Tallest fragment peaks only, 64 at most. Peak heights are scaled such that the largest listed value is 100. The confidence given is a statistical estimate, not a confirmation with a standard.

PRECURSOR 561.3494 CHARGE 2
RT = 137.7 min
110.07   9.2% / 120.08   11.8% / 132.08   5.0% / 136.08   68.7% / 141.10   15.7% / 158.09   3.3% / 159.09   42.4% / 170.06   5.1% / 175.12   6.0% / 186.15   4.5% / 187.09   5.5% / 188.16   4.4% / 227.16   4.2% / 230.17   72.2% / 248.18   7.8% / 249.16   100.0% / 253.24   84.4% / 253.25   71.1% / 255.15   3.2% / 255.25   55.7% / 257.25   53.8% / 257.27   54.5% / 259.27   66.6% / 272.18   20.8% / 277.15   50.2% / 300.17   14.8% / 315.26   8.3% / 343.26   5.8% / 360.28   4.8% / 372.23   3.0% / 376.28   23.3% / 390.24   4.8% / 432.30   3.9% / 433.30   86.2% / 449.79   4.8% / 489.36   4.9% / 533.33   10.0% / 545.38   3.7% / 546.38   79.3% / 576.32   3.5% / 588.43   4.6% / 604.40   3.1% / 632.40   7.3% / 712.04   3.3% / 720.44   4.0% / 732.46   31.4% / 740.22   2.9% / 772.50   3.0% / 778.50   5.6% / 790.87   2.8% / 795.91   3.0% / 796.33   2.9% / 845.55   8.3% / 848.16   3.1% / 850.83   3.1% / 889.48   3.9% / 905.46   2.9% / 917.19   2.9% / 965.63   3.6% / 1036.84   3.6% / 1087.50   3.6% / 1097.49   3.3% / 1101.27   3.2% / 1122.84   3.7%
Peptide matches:
1) IYLWLGK[TMT6plex] (confidence 98%)
Modifications: a TMT 6/10/11-plex tag on K7 | Formula: C54[13C]4H89N10[15N]O11 | Monoisotopic mass: 1120.6848 Da | Mass error: -0.5 ppm | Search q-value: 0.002 | Protein: Actin-modulator (MGAL_10B052904, A0A8B6HHG6) | Species: Mytilus galloprovincialis | Precursor neutral mass: 1120.684 Da
Interpreted peaks:
mz,ion
249.16,a2
433.30,y2
546.38,y3
230.17,cleaved tag
136.08,immonium Y
277.15,b2
159.09,immonium W
732.46,y4
376.28,y1
272.18,internal LW-28
300.17,internal LW
845.55,y5
390.24,b3
576.32,b4
372.23,b3-18

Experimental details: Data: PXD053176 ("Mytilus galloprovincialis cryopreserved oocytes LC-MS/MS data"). The sample is from Mytilus galloprovincialis. Recorded for this sample: material: oocytes; multiplexed conditions: seawater control, DMSO 1.5 M, ethylene glycol 1.5 M, each cryoprotectant with flash freezing or monitored slow freezing; fraction: 8. The protease here was trypsin. Instrument used: LTQ Orbitrap Elite.